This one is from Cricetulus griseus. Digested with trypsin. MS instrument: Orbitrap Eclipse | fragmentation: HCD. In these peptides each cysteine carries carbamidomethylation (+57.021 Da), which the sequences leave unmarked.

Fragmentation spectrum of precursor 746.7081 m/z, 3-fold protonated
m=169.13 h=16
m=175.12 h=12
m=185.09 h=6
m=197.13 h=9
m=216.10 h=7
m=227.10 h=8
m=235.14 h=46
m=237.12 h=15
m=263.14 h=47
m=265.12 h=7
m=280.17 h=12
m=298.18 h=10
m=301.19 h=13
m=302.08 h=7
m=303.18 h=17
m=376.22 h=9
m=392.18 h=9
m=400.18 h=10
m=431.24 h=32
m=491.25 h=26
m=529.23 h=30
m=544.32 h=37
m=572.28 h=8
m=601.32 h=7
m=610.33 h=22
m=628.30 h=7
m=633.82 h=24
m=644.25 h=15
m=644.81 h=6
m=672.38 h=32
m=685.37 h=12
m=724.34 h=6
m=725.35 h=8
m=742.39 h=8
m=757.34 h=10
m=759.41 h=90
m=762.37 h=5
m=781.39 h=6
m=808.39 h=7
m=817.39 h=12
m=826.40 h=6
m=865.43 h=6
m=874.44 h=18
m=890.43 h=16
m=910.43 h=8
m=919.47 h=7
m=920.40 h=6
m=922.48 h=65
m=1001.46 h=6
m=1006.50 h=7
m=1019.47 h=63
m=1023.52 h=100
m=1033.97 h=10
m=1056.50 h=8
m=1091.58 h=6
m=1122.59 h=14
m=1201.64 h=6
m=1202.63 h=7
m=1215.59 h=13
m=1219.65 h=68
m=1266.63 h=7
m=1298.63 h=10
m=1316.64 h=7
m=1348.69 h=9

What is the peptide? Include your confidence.
VYLDPSSQEPVTYSQLQQR
Match confidence: 99%

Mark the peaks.
169.13 = PV-CO internal, 175.12 = y1, 185.09 = PS internal, 197.13 = PV internal, 216.10 = SQ internal, 227.10 = EP internal, 235.14 = a2, 237.12 = TY-CO internal, 263.14 = b2, 265.12 = TY internal, 280.17 = PVT-H2O internal, 298.18 = PVT internal, 303.18 = y2, 376.22 = b3, 392.18 = YLD internal, 400.18 = PSSQ internal, 431.24 = y3, 491.25 = b4, 529.23 = PSSQE internal, 544.32 = y4, 601.32 = y10-H2O++, 610.33 = y10++, 672.38 = y5, 742.39 = y6-NH3, 759.41 = y6, 762.37 = b7, 865.43 = y15-H2O++, 874.44 = y15++, 890.43 = b8, 922.48 = y7, 1001.46 = b9-H2O, 1006.50 = y8-NH3, 1019.47 = b9, 1023.52 = y8, 1122.59 = y9, 1201.64 = y10-H2O, 1202.63 = y10-NH3, 1215.59 = b11, 1219.65 = y10, 1298.63 = b12-H2O, 1316.64 = b12, 1348.69 = y11

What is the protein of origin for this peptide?
Plectin (LOC113834516, A0A8C2MMF7), residues 3325 to 3343 (shared; other genes: 1).

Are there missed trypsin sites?
There are none.

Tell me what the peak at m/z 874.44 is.
The peak at m/z 874.44 is assigned to y15++, which represents the last 15 residues (PSSQEPVTYSQLQQR), charge 2+.

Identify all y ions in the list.
y1, y2, y3, y4, y5, y6, y7, y8, y9, y10, y11 and y15.